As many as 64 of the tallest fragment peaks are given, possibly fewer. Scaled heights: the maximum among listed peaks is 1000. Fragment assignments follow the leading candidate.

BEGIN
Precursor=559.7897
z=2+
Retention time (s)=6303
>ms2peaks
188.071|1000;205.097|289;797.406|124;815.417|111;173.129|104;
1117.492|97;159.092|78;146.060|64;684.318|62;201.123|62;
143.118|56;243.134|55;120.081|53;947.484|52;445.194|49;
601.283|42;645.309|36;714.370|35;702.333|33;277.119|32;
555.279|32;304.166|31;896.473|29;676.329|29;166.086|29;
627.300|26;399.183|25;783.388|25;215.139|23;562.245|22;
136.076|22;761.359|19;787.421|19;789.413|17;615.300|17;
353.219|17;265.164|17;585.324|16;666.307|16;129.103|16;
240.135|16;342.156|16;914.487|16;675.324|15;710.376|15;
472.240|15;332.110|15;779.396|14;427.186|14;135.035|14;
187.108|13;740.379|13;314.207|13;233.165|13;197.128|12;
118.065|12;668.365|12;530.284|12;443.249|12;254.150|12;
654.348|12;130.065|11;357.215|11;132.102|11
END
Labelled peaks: 159.092 imm W; 173.129 a2; 201.123 b2; 205.097 y1; 304.166 y2; 314.207 b3; 332.110 internal ESD; 443.249 b4; 445.194 internal IESD; 530.284 b5; 627.300 b6-H2O; 645.309 b6; 676.329 y6; 740.379 b7-H2O; 787.421 a8; 797.406 b8-H2O; 815.417 b8; 896.473 b9-H2O; 914.487 b9
Match: TVIESDLGVW (firm, 99%)
Mods: none
Share of listed intensity explained: 33%

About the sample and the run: Sample origin: Homo sapiens. Sample conditions: material: primary tumor tissue (large intestine); clinical group: colorectal adenocarcinoma; extract: HLA class I peptides (W6/32 immunoprecipitation). Keep in mind that nobody digested this sample with a protease before measuring it. Instrument used: Orbitrap Ascend.